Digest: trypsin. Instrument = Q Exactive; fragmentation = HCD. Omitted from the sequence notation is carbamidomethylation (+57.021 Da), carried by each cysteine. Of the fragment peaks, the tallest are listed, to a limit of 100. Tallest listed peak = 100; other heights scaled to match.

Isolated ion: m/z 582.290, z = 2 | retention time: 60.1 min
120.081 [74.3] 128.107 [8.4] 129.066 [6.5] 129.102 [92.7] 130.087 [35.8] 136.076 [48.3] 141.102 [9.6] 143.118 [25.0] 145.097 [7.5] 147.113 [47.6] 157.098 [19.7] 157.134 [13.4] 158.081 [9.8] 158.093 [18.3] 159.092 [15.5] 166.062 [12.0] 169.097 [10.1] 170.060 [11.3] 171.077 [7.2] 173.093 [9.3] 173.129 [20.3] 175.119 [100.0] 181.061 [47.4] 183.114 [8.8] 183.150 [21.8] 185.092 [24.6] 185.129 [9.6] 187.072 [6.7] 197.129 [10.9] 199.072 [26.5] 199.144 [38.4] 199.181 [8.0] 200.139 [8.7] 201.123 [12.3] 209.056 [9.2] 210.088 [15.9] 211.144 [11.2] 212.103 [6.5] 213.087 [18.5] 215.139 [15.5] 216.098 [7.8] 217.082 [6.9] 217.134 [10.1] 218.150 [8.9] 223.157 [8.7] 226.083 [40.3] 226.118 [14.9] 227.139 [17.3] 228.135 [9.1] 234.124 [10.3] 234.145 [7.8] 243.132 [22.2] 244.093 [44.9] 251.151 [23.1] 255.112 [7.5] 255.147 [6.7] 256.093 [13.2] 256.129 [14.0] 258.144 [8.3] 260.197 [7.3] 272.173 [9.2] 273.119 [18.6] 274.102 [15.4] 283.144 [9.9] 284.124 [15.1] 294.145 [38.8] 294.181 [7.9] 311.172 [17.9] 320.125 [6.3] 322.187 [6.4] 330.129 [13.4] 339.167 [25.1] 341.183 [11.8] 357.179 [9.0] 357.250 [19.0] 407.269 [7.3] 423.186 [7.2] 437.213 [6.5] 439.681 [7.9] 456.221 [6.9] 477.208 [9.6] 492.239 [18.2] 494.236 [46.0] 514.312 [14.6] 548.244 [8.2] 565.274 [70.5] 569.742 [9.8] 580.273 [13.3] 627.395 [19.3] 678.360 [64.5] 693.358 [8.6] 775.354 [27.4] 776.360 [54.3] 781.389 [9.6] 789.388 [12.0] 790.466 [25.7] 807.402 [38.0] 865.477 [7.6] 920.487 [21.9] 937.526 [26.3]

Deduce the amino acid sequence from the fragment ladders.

The precursor m/z of 582.290 at charge 2+ translates to a neutral mass of 1162.565 Da.

y ions read from the C-terminal end; the starting point is water plus a proton (19.018):
y1 175.119: +156.101 = R
y3 437.213: +262.094 = a gap consistent with D + F, or M + M
y4 494.236: +57.023 = G
y5 565.274: +71.038 = A
y6 678.360: +113.086 = L/I
y7 807.402: +129.042 = E
y8 920.487: +113.085 = L/I
Between the last y ion and the whole peptide (MH+): 243.09 = a gap consistent with D + Q, or E + N, or G + W

Here is the b series, read from the N-terminus and starting from a proton (1.007):
b2 244.093: +243.086 = a gap consistent with D + Q, or E + N, or G + W
b3 357.179: +113.086 = L/I

The steps fix [243.086 Da]LELAG[262.094 Da]R, where a mass stands for residues that they leave open. Any L could be I.

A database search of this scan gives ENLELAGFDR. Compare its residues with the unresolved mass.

Gap 243.086 -> EN (243.086)
Gap 262.094 -> FD (262.095)
Peptide mass: 1162.562 Da (calculated).

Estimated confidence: 99%
Peak annotations: y1 = 175.119; y3 = 437.213; y4 = 494.236; y5 = 565.274; y5++ = 283.144; y6 = 678.360; y7 = 807.402; y8 = 920.487; b2 = 244.093; b3 = 357.179; y1-NH3 = 158.093; y2-NH3 = 273.119; y4-NH3 = 477.208; y5-NH3 = 548.244; y7-H2O = 789.388; b2-H2O = 226.083; b3-H2O = 339.167; a2 = 216.098; internal GFD = 320.125; Imm-F = 120.081